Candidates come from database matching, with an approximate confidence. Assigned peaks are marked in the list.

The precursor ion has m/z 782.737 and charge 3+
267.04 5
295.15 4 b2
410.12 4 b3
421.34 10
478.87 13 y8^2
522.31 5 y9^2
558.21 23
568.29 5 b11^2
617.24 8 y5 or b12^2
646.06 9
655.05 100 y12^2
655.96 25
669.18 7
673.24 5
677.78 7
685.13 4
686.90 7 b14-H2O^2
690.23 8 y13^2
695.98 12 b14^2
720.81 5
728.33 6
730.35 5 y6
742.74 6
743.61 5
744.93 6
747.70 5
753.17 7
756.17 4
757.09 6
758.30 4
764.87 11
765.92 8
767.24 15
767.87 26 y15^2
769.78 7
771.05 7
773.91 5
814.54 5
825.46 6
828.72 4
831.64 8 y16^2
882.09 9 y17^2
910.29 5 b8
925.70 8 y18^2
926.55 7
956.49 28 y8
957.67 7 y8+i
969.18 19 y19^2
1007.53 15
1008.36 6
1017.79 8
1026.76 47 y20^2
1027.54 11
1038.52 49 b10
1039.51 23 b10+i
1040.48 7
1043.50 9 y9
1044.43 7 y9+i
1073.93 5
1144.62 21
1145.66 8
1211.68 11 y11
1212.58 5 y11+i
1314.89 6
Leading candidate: FFDSSTKPGAPPASPELLEEAR
Match probability: 0.99
Modified residues: none
Calculated monoisotopic mass: 2345.1539 Da
Observed mass: 2345.189 Da
Order taken from the database: P12-A13, P15-E16, L17-R22

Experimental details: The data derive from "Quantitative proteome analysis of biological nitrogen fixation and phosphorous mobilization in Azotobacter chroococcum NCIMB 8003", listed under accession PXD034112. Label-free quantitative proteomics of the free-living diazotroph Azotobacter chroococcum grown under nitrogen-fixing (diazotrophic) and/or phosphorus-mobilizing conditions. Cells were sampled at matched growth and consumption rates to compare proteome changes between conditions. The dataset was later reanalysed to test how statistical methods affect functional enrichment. Sample conditions: organism: Azotobacter chroococcum; strain: NCIMB 8003; material: cells. Protein cleavage by trypsin. Measured on Orbitrap Fusion (CID). Fragment tolerance: 0.5 m/z.